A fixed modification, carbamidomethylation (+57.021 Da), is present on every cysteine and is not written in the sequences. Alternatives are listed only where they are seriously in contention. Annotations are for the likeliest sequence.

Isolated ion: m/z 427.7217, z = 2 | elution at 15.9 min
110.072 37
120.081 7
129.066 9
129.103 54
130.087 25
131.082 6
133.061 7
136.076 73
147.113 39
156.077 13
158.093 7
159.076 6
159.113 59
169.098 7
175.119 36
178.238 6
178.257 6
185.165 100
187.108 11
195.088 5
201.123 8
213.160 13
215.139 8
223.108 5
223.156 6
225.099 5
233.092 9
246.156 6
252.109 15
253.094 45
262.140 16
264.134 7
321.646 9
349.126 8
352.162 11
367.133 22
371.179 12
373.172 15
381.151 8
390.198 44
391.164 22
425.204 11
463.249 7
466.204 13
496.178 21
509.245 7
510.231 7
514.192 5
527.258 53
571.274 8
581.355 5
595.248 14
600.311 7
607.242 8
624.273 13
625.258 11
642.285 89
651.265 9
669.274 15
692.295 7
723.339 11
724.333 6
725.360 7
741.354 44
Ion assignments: a2+ 185.165 | y5+ 642.285 | y1-H2O+ 129.103 | y4+ 527.258 | internal DH 253.094 | y3+ 390.198 | y6+ 741.354 | y1+ 147.113 | Imm-H 110.072 | y1-NH3+ 130.087 | internal DHN 367.133 | internal DHNE 496.178 | internal HN 252.109 | y3-NH3+ 373.172 | internal VDHN 466.204 | y5-H2O+ 624.273 | b2+ 213.160 | y6++ 371.179 | internal VDH 352.162 | y6-H2O+ 723.339 | y5-NH3+ 625.258 | y5++ 321.646 | internal HNE 381.151 | y4-NH3+ 510.231 | y4-H2O+ 509.245 | y4++ 264.134 | y6-NH3+ 724.333 | internal DH-CO 225.099
Call: LVDHNEK (high)
Modified residues: none | Monoisotopic mass: 853.4294 Da | Cleavages seen: 5 of 6 | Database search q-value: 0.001 | Residues the ladder does not order: N5-E6

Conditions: The sample was taken from Moorella thermoacetica ATCC 39073. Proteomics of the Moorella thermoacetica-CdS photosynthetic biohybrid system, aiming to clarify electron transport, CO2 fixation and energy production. Peptides were produced with trypsin as the protease. Fragmentation was carried out by HCD, with Orbitrap Fusion Lumos as the instrument.